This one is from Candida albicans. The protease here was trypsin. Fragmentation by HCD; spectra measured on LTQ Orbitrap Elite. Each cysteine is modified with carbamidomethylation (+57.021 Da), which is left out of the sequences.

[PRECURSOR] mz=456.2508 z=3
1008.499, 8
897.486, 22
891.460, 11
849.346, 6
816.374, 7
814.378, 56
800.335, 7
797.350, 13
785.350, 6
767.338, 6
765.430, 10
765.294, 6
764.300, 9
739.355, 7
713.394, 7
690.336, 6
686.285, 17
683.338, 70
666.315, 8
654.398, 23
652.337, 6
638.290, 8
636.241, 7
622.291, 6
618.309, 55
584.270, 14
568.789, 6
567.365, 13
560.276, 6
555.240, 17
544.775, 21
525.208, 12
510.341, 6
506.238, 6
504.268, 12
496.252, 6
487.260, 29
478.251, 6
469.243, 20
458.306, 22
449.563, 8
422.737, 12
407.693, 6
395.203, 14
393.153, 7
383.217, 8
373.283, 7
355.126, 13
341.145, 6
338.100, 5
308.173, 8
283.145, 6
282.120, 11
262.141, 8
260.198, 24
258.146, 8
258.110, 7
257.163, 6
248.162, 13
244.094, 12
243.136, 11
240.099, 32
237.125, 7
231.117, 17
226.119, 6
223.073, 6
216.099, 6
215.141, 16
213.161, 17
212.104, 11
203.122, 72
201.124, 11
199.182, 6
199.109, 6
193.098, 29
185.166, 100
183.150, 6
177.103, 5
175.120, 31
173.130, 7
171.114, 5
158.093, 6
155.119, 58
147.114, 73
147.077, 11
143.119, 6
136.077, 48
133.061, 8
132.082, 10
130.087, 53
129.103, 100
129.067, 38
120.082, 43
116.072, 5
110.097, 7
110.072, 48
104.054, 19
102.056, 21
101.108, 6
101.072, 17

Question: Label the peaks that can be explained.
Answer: immonium Q at 101.07, immonium K at 101.11, immonium E at 102.06, immonium H at 110.07, y1-18 at 129.10, y1-17 at 130.09, y1 at 147.11, a2 at 185.17, b2 at 213.16, y2 at 260.20, int SGH at 282.12, int GHI at 308.17, y3 at 373.28, y7-17^2 at 383.22, int SGHI at 395.20, y9-18^2 at 504.27, y4 at 510.34, y5 at 567.37, y10-18^2 at 568.79, y6 at 654.40, y7-17 at 765.43, y8 at 897.49

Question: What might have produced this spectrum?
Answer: VIEQDQSGHIIK
Probability correct: 99%

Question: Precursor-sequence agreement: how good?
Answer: The deviation from the calculated m/z of 456.2490 is +3.9 ppm.

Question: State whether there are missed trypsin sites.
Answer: Missed sites: 0.